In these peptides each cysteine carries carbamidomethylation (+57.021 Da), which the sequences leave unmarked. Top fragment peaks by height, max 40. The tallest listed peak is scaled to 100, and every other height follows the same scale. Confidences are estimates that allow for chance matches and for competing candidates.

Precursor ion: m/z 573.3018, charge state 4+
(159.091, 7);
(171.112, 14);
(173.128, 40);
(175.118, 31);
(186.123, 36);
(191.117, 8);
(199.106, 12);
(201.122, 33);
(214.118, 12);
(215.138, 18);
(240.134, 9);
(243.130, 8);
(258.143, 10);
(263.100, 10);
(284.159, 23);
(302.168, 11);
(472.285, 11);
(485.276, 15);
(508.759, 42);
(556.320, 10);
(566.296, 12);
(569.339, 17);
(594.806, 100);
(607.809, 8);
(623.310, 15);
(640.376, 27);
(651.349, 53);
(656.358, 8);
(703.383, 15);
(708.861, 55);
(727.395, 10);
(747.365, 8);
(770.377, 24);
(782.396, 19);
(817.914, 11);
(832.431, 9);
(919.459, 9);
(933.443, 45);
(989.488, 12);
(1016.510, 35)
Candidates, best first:
#1 LEKEGVAFDIGGYRDAPPSIR [0.99]
Mods: none; Calculated mass: 2289.1753 Da; Mass error: +1.2 ppm; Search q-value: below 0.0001; Taxon: Phaeodactylum tricornutum; Measured neutral mass: 2289.178 Da; Order taken from the database: L1-E2, K3-V6, G12-D15, P18-I20
Annotated peaks:
- 171.112: int. VA
- 173.128: int. SI-CO
- 175.118: y1
- 201.122: int. SI
- 215.138: a2
- 240.134: int. EK-H2O
- 243.130: b2
- 258.143: int. EK
- 263.100: int. FD
- 472.285: y4
- 566.296: y10²⁺
- 569.339: y5
- 594.806: y11²⁺
- 640.376: y6
- 651.349: y12²⁺
- 656.358: b6
- 708.861: y13²⁺
- 727.395: b7
- 782.396: y14²⁺
- 817.914: y15²⁺
- 989.488: b9

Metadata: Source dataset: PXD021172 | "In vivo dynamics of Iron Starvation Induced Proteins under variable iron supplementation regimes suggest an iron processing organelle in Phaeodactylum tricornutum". Material from Phaeodactylum tricornutum was analysed. The sample: material: cells. Digestion: trypsin. Spectrometer: Q Exactive Plus.